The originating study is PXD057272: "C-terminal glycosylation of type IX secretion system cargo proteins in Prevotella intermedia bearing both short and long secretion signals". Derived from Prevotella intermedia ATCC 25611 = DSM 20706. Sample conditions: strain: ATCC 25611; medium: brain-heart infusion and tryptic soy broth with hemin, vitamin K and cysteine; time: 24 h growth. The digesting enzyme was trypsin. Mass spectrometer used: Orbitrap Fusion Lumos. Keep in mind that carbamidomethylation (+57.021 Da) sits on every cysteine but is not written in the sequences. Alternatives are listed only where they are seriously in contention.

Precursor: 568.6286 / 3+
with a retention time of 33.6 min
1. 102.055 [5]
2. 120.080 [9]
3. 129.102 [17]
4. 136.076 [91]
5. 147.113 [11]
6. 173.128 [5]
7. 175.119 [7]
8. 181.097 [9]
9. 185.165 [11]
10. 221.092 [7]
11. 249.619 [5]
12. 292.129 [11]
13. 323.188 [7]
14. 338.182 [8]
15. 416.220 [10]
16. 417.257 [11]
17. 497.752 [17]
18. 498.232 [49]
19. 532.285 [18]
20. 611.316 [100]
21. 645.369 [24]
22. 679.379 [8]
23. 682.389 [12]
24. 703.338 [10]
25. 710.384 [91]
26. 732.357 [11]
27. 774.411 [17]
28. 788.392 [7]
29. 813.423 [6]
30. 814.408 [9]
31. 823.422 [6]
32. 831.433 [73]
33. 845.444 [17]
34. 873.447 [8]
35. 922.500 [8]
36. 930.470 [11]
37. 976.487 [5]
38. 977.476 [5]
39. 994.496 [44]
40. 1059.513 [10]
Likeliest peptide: [Delta:H(2)C(2)]-ERADIVYGEIDRNK
Probability: 0.70
Observed mass: 1702.864 Da
Explained peaks: 102.055 = imm. E | 129.102 = y_1-18 | 136.076 = imm. Y | 147.113 = y_1 | 221.092 = int. YG | 249.619 = b_4(2+) | 323.188 = y_5(2+) | 416.220 = y_7(2+) | 417.257 = y_3 | 497.752 = y_8(2+) | 498.232 = b_4 | 532.285 = y_4 | 611.316 = b_5 | 645.369 = y_5 | 682.389 = a_6 | 710.384 = b_6 | 774.411 = y_6 | 813.423 = y_7-18 | 814.408 = y_7-17 | 831.433 = y_7 | 873.447 = b_7 | 930.470 = b_8 | 976.487 = y_8-18 | 977.476 = y_8-17 | 994.496 = y_8 | 1059.513 = b_9